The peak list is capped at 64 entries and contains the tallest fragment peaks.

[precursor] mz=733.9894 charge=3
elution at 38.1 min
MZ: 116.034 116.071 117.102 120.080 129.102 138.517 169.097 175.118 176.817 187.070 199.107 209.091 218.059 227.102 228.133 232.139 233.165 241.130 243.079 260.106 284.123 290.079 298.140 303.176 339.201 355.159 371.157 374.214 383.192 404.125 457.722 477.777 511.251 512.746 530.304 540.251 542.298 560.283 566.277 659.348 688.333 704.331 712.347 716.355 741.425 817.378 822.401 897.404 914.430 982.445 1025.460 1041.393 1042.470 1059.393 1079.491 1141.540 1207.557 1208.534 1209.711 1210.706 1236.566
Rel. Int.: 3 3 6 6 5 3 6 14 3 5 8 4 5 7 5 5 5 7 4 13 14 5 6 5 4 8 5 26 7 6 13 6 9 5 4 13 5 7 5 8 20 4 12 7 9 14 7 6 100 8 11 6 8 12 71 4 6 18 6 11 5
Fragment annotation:
* 175.118 = y1
* 187.070 = internal-GE
* 199.107 = internal-PE-CO
* 209.091 = internal-PE-H2O
* 218.059 = b2
* 227.102 = internal-PE
* 228.133 = internal-VQ
* 284.123 = internal-PGE
* 303.176 = y3
* 355.159 = internal-QPE
* 371.157 = internal-ESPG
* 374.214 = y4
* 383.192 = internal-PGEV
* 404.125 = b4
* 457.722 = y9++
* 511.251 = internal-PGEVQ
* 512.746 = y10-H2O++
* 560.283 = y6
* 688.333 = y7
* 704.331 = y14-NH3++
* 817.378 = y8
* 897.404 = y9-NH3
* 914.430 = y9
* 1025.460 = y10-NH3
* 1041.393 = b11-H2O
* 1059.393 = b11
* 1141.540 = y11
Putative peptide: GC[Carbamidomethyl]GEGVESPGEVQPEQADAGAR
Est. probability: 0.90
Chemical formula: C87H138N28O37S
Precursor mass error: -1.6 ppm
Share of listed intensity explained: 53%
Species: Toxoplasma gondii
Neutral mass: 2198.946 Da
Order not fixed by the main ion series: G1-C2, G3-E4, G5-E11, V12-Q13, A17-D18, G20-A21

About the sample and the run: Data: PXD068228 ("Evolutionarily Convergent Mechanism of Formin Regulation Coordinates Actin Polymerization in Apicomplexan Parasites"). Source organism: Toxoplasma gondii ME49. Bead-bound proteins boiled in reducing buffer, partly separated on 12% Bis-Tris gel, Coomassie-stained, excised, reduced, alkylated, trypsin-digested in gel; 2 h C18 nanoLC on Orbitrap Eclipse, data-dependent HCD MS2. The sample: strain: ME49; extract: in-gel tryptic digest. Proteolytic enzyme: trypsin. Measured on Orbitrap Eclipse.